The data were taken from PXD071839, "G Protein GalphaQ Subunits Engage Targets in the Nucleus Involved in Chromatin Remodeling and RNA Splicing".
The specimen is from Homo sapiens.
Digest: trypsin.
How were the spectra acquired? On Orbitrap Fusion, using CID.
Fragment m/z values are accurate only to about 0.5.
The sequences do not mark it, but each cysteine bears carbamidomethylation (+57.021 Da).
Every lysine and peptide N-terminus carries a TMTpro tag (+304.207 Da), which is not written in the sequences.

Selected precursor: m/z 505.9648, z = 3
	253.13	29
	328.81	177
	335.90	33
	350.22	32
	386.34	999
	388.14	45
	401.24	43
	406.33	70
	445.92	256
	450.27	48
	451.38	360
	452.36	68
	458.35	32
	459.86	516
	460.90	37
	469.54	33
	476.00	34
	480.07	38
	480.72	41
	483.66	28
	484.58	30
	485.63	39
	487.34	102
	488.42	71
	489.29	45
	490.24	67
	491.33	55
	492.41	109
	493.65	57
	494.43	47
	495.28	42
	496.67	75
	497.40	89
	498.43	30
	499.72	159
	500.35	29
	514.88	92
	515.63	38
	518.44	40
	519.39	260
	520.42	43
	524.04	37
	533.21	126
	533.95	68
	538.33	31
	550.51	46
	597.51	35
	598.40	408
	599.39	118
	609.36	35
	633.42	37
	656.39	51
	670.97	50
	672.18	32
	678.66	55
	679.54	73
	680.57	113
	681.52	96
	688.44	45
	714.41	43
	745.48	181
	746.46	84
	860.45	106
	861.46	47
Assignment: TIHDFFK, probability 0.99
Molecular formula: C60[13C]14H112N12[15N]4O17
Theoretical neutral mass: 1514.8742 Da
Error: -1.1 ppm
Explained intensity: 57%
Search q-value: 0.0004
Protein match: Claspin (CLSPN, Q9HAW4)
Residues: 313-319
Order taken from the database: none
Peak labels: 328.81 is b3^2 | 386.34 is b4^2 | 406.33 is b1 | 451.38 is y1 | 452.36 is y1 isotope | 459.86 is b5^2 | 519.39 is b2 | 520.42 is b2 isotope | 533.21 is b6^2 | 598.40 is y2 | 599.39 is y2 isotope | 656.39 is b3 | 745.48 is y3 | 746.46 is y3 isotope | 860.45 is y4 | 861.46 is y4 isotope